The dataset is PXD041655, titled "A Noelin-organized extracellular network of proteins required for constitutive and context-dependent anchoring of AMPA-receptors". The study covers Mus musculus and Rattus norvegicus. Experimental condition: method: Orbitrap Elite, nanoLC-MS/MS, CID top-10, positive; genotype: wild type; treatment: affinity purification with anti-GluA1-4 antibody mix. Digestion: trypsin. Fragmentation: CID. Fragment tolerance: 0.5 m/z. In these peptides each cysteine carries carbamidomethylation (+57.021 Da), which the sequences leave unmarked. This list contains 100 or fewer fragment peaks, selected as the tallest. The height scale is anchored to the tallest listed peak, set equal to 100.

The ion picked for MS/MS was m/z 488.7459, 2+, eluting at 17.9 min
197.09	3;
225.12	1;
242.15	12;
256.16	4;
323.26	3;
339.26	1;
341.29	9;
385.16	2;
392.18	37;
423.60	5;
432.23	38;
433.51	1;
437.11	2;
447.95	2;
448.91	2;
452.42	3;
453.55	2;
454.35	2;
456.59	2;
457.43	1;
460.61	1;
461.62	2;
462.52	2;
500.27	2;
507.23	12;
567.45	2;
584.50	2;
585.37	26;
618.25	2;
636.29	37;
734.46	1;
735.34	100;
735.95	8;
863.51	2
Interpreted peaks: 392.18 is y3 +CGR, 507.23 is y4 +D, 636.29 is y5 +E, 735.34 is y6 +V, 432.23 is y7++ +K, 242.15 is b2 +IK, 341.29 is b3 +V, 585.37 is b5 +ED, 618.25 is y5-H2O, 323.26 is b3-H2O, 452.42 is b4-H2O
Best hit: IKVEDCGR, probability 0.99
Calculated monoisotopic mass: 975.4808 Da
Intensity explained: 85%
Cleavages seen: 5 of 7
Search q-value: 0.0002
Precursor neutral mass: 975.477 Da